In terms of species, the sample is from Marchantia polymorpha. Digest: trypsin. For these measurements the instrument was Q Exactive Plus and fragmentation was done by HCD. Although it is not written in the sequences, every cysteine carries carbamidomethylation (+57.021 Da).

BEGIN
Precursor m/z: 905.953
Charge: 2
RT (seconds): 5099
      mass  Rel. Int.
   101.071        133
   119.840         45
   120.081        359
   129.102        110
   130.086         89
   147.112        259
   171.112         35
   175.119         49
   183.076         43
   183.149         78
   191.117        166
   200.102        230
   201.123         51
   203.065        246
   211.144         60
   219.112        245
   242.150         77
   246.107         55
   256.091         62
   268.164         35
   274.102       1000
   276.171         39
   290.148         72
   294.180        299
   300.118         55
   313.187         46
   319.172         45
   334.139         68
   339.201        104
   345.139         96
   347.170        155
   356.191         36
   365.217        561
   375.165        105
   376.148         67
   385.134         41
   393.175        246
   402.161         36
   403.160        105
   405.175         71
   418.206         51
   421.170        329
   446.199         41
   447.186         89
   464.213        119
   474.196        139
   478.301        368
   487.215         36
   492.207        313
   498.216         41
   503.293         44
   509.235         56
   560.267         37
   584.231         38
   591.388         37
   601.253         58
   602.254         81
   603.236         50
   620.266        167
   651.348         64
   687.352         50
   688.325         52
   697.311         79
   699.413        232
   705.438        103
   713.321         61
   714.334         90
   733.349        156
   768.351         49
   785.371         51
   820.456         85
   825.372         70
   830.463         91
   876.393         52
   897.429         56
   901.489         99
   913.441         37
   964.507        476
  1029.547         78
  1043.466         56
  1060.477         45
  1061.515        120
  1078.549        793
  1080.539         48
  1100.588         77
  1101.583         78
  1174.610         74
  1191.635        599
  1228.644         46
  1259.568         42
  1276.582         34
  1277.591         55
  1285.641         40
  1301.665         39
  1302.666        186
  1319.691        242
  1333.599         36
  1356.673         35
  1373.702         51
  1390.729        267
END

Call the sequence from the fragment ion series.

Since the precursor at m/z 905.953 has charge 2+, its neutral mass is 1809.891 Da.

From the C-terminus, the y series, with water plus one proton (19.018) as its origin:
y1 147.112: +128.094 = K
y2 294.180: +147.068 = F
y3 365.217: +71.037 = A
y4 478.301: +113.084 = L/I
y5 591.388: +113.087 = L/I
y7 820.456: +229.068 = possibly D + N (order not shown)
y9 964.507: +144.051 = possibly G + S (order not shown)
y10 1078.549: +114.042 = N
y11 1191.635: +113.086 = L/I
y12 1319.691: +128.056 = Q
y13 1390.729: +71.038 = A
Step from the last y ion to MH+: 420.17 = residues left unassigned

Reading from the N-terminal end, the b series starts at a proton (1.007):
b2 203.065: +202.058 = possibly A + M, or D + S (order not shown)
b3 274.102: +71.037 = A
b4 421.170: +147.068 = F
b5 492.207: +71.037 = A
b6 620.266: +128.059 = Q
b7 733.349: +113.083 = L/I
b(n) 1333.599: +600.250 = residues left unassigned

So far the sequence reads (202.058 Da)AFAQLN(144.051 Da)(229.068 Da)LLAFK, with masses in place of the unread parts. Read L as L or I.

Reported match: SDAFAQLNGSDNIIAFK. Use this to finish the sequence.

The gap of 202.058 is SD, calculated 202.059.
The gap of 144.051 is GS, calculated 144.053.
The gap of 229.068 is DN, calculated 229.070.
Total: 1809.890 Da calculated, 1809.891 Da from the precursor.

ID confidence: firm
Peak identities:
mz,ion
274.10,b3
1078.55,y10
1191.64,y11
365.22,y3
964.51,y9
478.30,y4
120.08,imm. F
421.17,b4
492.21,b5
294.18,y2
1390.73,y13
147.11,y1
393.18,a4
203.07,b2
219.11,AF internal
1319.69,y12
200.10,AQ internal
1302.67,y12-NH3
620.27,b6
191.12,AF-CO internal
733.35,b7
347.17,FAQ internal
474.20,b5-H2O
101.07,imm. Q
1061.52,y10-NH3
464.21,a5
129.10,y1-H2O
403.16,b4-H2O
130.09,y1-NH3
820.46,y7
602.25,b6-H2O
242.15,QL internal
1174.61,y11-NH3
290.15,AFA internal
405.18,DAFA internal
334.14,DAF internal
651.35,y12-H2O²⁺
256.09,b3-H2O
897.43,parent-NH3²⁺
246.11,a3
418.21,AFAQ internal
1373.70,y13-NH3
603.24,b6-NH3
687.35,y13-NH3²⁺
313.19,AQL internal
276.17,y2-H2O
591.39,y5
1333.60,b13
356.19,QLN internal